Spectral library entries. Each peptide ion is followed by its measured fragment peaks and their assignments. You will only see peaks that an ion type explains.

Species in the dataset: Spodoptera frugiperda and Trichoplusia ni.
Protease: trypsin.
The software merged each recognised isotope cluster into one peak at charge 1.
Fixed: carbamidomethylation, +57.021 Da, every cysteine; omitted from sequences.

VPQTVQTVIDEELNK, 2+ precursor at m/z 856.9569
<peaks>
129.103/28% y1-H2O;
147.112/13% y1;
169.134/17% a2;
185.165/10% VI-CO internal;
197.129/17% b2;
212.102/5% QT-H2O internal;
213.160/9% VI internal;
226.119/66% PQ internal;
230.114/11% QT internal;
244.131/11% y2-NH3;
245.077/5% DE internal;
261.156/39% y2;
307.177/9% b3-H2O;
309.156/31% PQT-H2O internal;
311.172/9% QTV-H2O internal;
325.187/12% b3;
327.166/39% PQT internal;
329.182/11% QTV internal;
374.120/12% DEE internal;
374.242/22% y3;
398.240/9% a4;
408.224/34% b4-H2O;
426.236/37% b4;
487.200/14% IDEE internal;
497.310/13% a5;
503.284/24% y4;
507.293/17% b5-H2O;
525.307/12% b5;
554.294/19% PQTVQ internal;
632.324/30% y5;
653.364/15% b6;
736.398/19% b7-H2O;
747.350/37% y6;
754.415/11% b7;
798.421/15% y14-H2O²⁺;
853.475/11% b8;
860.438/45% y7;
959.507/38% y8;
1060.553/65% y9;
1170.599/12% y10-H2O;
1171.590/53% y10-NH3;
1188.609/72% y10;
1287.682/52% y11;
1388.732/100% y12;
1498.777/11% y13-H2O;
1499.754/28% y13-NH3;
1516.783/29% y13;
1596.820/29% y14-NH3;
1613.840/88% y14;
1712.904/64% precursor
</peaks>
Estimated confidence: very high

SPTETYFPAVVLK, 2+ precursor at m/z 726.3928
<peaks>
120.081/7% imm. F;
129.102/11% y1-H2O;
130.086/9% y1-NH3;
147.113/28% y1;
157.097/46% a2;
171.112/8% AV internal;
185.092/48% b2;
199.108/13% PT internal;
213.088/6% TE-H2O internal;
231.099/10% TE internal;
260.198/25% y2;
265.118/8% TY internal;
268.129/18% b3-H2O;
268.165/30% PAV internal;
359.265/11% y3;
367.235/26% PAVV internal;
397.169/10% b4-H2O;
458.329/7% y4;
480.320/9% PAVVL internal;
516.236/9% b5;
626.425/100% y6;
773.490/68% y7;
936.546/53% y8;
1037.591/42% y9;
1166.661/38% y10;
1267.692/31% y11
</peaks>
Estimated confidence: very high

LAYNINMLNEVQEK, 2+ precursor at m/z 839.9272
<peaks>
136.076/62% imm. Y;
157.133/9% a2;
185.128/14% b2;
228.134/11% NI internal;
278.115/44% YN internal;
349.149/8% AYN internal;
387.188/15% y3-NH3;
404.213/12% y3;
462.235/12% b4;
503.286/15% y4;
632.336/8% y5;
672.324/8% b6-NH3;
746.373/25% y6;
859.448/27% y7;
990.493/24% y8;
1104.528/100% y9;
1217.609/15% y10
</peaks>
Estimated confidence: very high

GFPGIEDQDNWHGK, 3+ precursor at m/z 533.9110
<peaks>
120.081/23% imm. F;
127.087/2% PG-CO internal;
129.103/2% y1-H2O;
143.118/7% GI-CO internal;
147.113/2% y1;
155.082/13% PG internal;
159.092/3% imm. W;
171.113/4% GI internal;
177.102/45% a2;
186.124/2% y2-H2O;
195.087/2% HG internal;
204.135/12% y2;
205.098/6% b2;
268.166/8% PGI internal;
321.161/2% y5²⁺;
323.182/1% y3-H2O;
324.145/2% WH internal;
341.193/14% y3;
397.209/9% PGIE internal;
433.699/2% y7-H2O²⁺;
512.236/15% PGIED internal;
527.274/8% y4;
555.736/5% y9-H2O²⁺;
624.289/1% y5-NH3;
641.311/13% y5;
739.311/2% y6-NH3;
756.340/16% y6;
867.376/16% y7-NH3;
884.402/11% y7;
982.401/4% y8-NH3;
999.429/20% y8;
1055.442/4% b10-H2O;
1110.461/6% y9-H2O;
1128.470/28% y9;
1241.556/7% y10;
1298.579/30% y11;
1377.616/7% y12-H2O;
1395.630/100% y12
</peaks>
Estimated confidence: very high

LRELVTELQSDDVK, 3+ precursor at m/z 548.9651
<peaks>
129.102/5% y1-H2O;
147.113/10% y1;
201.123/2% VT internal;
203.103/2% TE-CO internal;
213.087/3% TE-H2O internal;
231.098/7% TE internal;
242.150/10% LQ internal;
246.181/19% y2;
318.094/7% SDD internal;
347.717/2% b6-H2O²⁺;
356.721/5% b6²⁺;
361.209/6% y3;
399.236/2% b3;
421.243/2% b7²⁺;
446.153/5% QSDD internal;
476.236/5% y4;
484.324/3% a4;
512.319/23% b4;
563.269/44% y5;
583.392/12% a5;
611.390/34% b5;
673.315/8% y6-H2O;
674.303/22% y6-NH3;
691.328/41% y6;
694.430/15% b6-H2O;
804.411/28% y7;
813.489/11% a7;
823.466/10% b7-H2O;
841.479/100% b7;
915.437/5% y8-H2O;
926.568/4% a8;
933.458/10% y8;
954.561/14% b8;
1034.502/5% y9
</peaks>
Estimated confidence: very high